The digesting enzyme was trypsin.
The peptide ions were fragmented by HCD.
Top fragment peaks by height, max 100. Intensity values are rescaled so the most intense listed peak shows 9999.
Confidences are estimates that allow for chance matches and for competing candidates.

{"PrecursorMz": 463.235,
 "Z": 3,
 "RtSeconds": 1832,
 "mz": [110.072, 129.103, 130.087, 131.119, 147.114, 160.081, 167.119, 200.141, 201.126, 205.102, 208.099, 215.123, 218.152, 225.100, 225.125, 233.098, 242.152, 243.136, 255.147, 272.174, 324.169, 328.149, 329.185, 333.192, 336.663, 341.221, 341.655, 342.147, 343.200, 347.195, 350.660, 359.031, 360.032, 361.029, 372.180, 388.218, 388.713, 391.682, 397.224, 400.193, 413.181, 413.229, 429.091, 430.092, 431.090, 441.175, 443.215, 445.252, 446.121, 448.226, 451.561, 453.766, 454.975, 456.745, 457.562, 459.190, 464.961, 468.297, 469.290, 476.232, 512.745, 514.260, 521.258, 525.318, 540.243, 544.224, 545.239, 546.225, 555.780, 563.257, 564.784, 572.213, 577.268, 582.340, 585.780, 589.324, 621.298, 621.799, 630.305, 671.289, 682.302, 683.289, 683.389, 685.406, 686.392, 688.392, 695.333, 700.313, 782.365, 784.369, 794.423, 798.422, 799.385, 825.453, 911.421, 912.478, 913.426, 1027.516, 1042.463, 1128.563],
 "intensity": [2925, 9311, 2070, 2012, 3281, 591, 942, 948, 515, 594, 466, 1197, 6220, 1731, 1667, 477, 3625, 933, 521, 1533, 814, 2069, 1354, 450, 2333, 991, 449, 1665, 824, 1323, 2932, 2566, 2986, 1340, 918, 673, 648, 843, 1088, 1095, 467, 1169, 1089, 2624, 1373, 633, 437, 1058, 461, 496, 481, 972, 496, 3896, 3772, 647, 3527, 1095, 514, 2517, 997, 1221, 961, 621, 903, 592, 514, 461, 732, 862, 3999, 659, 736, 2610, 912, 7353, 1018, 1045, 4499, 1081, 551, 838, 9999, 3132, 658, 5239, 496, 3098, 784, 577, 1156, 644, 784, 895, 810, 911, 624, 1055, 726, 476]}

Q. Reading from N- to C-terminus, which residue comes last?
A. The residue is lysine (K).

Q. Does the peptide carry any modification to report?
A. No.

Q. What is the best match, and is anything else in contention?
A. KMTDSHVLEEAK (99%)

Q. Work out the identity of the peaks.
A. imm. H 110.072; y1-H2O 129.103; y1-NH3 130.087; y1 147.114; y2-H2O 200.141; y2-NH3 201.126; int MT-CO 205.102; y2 218.152; int SH 225.100; int LE-H2O 225.125; int MT 233.098; int LE 243.136; int SHV 324.169; y3-H2O 329.185; b6-H2O 2+ 341.655; b6-NH3 2+ 342.147; y3 347.195; b6 2+ 350.660; int LEE 372.180; b7-NH3 2+ 391.682; b7 2+ 400.193; y7 2+ 413.229; int TDSH 441.175; int LEEA 443.215; b8-NH3 2+ 448.226; y8 2+ 456.745; parent-NH3 3+ 457.562; b4-NH3 459.190; b9-NH3 2+ 512.745; y9 2+ 514.260; b9 2+ 521.258; b5-H2O 545.239; b5-NH3 546.225; y10-H2O 2+ 555.780; b5 563.257; y10 2+ 564.784; b10-NH3 2+ 577.268; b10 2+ 585.780; y5 589.324; b11 2+ 621.298; b11 2+ 13C 621.799; y11 2+ 630.305; b6-H2O 682.302; b6-NH3 683.289; y6 688.392; b6 700.313; b7 799.385; y7 825.453; y9 1027.516; y10 1128.563
Apparently also in the isolation window: LQTGGPVPR, 2+, precursor 462.77. Ions: b2 242.152; y2 272.174; b3 343.200; y4 468.297; y5 525.318; y6 582.340; y7 683.389